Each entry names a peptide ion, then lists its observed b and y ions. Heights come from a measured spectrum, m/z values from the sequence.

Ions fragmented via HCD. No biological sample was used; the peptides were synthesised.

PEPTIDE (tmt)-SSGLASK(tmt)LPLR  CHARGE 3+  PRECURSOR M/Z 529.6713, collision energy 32
175.119 57 y1
317.202 6 b1
385.256 10 y3
404.234 3 b2
428.303 1 y5++
461.256 7 b3
471.819 4 y6++
498.340 7 y4
507.337 5 y7++
545.337 52 b7++
563.879 3 y8++
574.340 13 b4
592.390 7 y9++
601.879 100 b8++
635.906 17 y10++
645.377 6 b5
650.405 6 b9++
706.948 82 b10++
732.409 2 b6

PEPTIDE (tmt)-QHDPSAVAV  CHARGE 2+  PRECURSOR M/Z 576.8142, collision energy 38
118.086 5 y1
189.123 13 y2
354.187 22 b4++
358.229 7 b1
397.703 100 b5++
398.203 31 y8++
433.222 79 b6++
482.756 9 b7++
495.288 11 b2
518.275 2 b8++
610.315 57 b3
794.399 4 b5
795.400 1 y8
865.437 15 b6
964.505 3 b7

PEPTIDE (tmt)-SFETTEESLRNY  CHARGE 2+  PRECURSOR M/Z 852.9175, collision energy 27
182.081 3 y1
296.124 11 y2
317.202 39 b1
452.225 7 y3
464.271 18 b2
565.309 14 y4
593.313 53 b3
652.341 52 y5
694.361 22 b4
705.359 100 b10++
762.381 59 b11++
781.384 45 y6
795.409 19 b5
910.427 9 y7
924.451 38 b6
1011.474 15 y8
1053.494 43 b7
1112.522 34 y9
1140.526 20 b8
1241.564 17 y10
1253.610 9 b9
1388.633 27 y11

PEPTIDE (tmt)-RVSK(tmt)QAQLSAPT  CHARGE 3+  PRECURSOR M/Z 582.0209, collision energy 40
193.639 1 b1++
217.118 100 y2
288.155 4 y3
386.271 2 b1
465.318 2 b4++
529.348 3 b5++
564.866 7 b6++
628.896 30 b7++
685.438 12 b8++
728.954 18 b9++
764.472 4 b10++

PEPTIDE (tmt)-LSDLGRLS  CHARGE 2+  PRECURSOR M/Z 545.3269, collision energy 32
106.050 3 y1
219.134 12 y2
343.254 19 b1
375.235 1 y3
430.286 6 b2
432.257 5 y4
436.264 100 b6++
492.806 27 b7++
658.397 22 b4
660.367 6 y6
715.419 14 b5
747.400 28 y7

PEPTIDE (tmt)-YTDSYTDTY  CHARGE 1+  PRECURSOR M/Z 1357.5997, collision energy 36
283.129 1 y2
393.234 31 b1
494.281 15 b2
609.308 100 b3
696.340 35 b4
859.404 11 b5
960.451 4 b6
1075.478 22 b7
1176.526 2 b8

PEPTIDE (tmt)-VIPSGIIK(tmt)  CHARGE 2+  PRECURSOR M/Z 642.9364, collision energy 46
329.239 100 b1
330.236 13 y4++
376.276 35 y1
442.323 26 b2
489.360 22 y2
602.444 3 y3
626.407 2 b4
659.465 8 y4
683.429 6 b5
746.497 7 y5
796.513 2 b6
843.550 18 y6
956.634 2 y7